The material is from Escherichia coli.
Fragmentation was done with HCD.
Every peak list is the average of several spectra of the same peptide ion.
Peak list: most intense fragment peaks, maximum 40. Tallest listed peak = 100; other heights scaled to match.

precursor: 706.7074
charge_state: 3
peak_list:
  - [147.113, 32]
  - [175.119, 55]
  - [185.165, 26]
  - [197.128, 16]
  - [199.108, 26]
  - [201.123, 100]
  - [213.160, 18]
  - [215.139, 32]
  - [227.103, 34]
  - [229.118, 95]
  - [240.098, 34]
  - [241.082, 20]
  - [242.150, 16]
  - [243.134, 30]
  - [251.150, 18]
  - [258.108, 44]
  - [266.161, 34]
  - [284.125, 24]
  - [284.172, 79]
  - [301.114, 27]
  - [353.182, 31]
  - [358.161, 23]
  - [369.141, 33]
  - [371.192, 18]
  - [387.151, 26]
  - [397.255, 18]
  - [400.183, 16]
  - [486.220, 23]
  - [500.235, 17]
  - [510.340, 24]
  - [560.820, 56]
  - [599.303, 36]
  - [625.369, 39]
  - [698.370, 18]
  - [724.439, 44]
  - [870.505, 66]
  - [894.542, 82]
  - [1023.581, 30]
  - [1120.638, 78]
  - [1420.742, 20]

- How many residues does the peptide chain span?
  It has 19 residues.

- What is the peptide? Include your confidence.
  1. VEEQLVGENPEGLVDLIHK	99%

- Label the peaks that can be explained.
  147.113 [y1] | 185.165 [internal-LV-28] | 199.108 [internal-PE-28] | 201.123 [a2] | 213.160 [internal-LV] | 227.103 [internal-PE] | 229.118 [b2] | 240.098 [internal-EQ-18] | 242.150 [internal-QL] | 251.150 [internal-IH] | 258.108 [internal-EQ] | 266.161 [y2-18] | 284.125 [internal-PEG] | 284.172 [y2] | 301.114 [internal-GEN] | 353.182 [internal-EQL-18] | 358.161 [b3] | 369.141 [internal-EEQ-18] | 371.192 [internal-EQL] | 387.151 [internal-EEQ] | 397.255 [y3] | 400.183 [internal-VGEN] | 486.220 [b4] | 500.235 [internal-EEQL] | 510.340 [y4] | 560.820 [y10(2+)] | 599.303 [b5] | 625.369 [y5] | 698.370 [b6] | 724.439 [y6] | 894.542 [y8] | 1023.581 [y9] | 1120.638 [y10] | 1420.742 [y13]

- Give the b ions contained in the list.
  b2, b3, b4, b5 and b6.

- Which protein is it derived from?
  Signal transduction histidine-protein kinase BarA (barA, P0AEC5), residues 844 to 862.